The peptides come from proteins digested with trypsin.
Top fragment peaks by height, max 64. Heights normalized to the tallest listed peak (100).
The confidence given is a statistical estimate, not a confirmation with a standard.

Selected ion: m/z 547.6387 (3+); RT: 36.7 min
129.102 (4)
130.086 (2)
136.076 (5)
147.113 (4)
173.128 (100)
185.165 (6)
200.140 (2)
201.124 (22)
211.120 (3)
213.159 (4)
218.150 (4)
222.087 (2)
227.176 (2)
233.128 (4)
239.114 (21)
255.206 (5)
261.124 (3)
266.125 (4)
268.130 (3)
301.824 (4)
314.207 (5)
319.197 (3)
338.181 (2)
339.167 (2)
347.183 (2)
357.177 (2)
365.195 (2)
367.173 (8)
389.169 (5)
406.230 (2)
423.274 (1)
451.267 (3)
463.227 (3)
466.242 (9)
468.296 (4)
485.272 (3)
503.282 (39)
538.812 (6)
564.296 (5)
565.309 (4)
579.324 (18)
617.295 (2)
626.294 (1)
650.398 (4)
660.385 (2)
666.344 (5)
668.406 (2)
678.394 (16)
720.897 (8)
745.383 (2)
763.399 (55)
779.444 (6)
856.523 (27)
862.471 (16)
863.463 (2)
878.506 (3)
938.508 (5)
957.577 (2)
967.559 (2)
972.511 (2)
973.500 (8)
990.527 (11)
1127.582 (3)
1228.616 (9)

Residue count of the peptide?
Number of residues: 15.

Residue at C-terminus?
Lysine, K.

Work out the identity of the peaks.
y1 +K at 147.113; y2 +A at 218.150; y3 +T at 319.197; y4 +S at 406.230; y5 +P at 503.282; y6 +Y at 666.344; y7 +P at 763.399; y8 +V at 862.471; y9 +Q at 990.527; y10 +H at 1127.582; y10^2+ at 564.296; y13^2+ +LVT at 720.897; b2 +SI at 201.124; b3 +L at 314.207; b7 at 779.444; b8 +V at 878.506; y1-H2O at 129.102; y1-NH3 at 130.086; y2-H2O at 200.140; y5-H2O at 485.272; y7-H2O at 745.383; y9-H2O at 972.511; y9-NH3 at 973.500; a2 at 173.128; int. LV-CO at 185.165; int. TH-CO at 211.120; int. LV at 213.159; int. IL at 227.176; int. PY-CO at 233.128; int. TH at 239.114; int. PY at 261.124; int. HQ at 266.125; int. VTH at 338.181; int. PSTA at 357.177; int. HQV at 365.195; int. THQ at 367.173; int. LVTH at 451.267; int. VTHQ at 466.242; int. PYPSTA at 617.295; Imm-Y at 136.076

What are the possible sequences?
1) SILVTHQVPYPSTAK [firm]

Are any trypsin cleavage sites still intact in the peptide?
None.